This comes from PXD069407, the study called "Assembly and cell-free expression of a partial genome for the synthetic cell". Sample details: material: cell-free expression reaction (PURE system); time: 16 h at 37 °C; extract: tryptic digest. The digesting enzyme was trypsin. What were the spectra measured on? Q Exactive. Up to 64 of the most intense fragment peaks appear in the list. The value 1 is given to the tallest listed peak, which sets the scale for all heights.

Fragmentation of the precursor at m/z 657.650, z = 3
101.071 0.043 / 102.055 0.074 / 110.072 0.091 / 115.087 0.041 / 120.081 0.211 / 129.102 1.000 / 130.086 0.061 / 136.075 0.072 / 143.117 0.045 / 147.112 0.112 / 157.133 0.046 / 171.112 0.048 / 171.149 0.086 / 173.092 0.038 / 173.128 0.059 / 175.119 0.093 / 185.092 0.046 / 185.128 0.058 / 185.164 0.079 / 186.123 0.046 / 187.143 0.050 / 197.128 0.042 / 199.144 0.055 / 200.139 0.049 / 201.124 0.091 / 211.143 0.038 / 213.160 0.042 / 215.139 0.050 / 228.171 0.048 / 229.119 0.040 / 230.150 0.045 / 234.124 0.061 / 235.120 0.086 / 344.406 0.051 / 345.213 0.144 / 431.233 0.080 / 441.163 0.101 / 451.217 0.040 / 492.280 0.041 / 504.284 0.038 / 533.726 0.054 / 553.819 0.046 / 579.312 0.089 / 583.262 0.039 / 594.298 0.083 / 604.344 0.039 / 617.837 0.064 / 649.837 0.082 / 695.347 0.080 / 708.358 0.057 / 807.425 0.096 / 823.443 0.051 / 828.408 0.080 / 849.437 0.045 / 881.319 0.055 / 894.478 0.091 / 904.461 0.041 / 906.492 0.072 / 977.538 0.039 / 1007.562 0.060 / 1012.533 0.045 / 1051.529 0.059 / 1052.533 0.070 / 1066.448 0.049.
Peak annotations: 147.112 y1 | 345.213 y3 | 492.280 y4 | 579.312 y5 | 708.358 y6 | 807.425 y7 | 906.492 y8 | 977.538 y9 | 228.171 b2 | 881.319 b7 | 441.163 b7++ | 129.102 y1-H2O | 130.086 y1-NH3 | 230.150 y2-H2O | 211.143 b2-NH3 | 101.071 Imm-Q | 102.055 Imm-E | 120.081 Imm-F
Matches:
* VKDDLQELAVVESFPTK plus an iron(III) ion in place of three protons (+52.911 Da), site not determined	0.90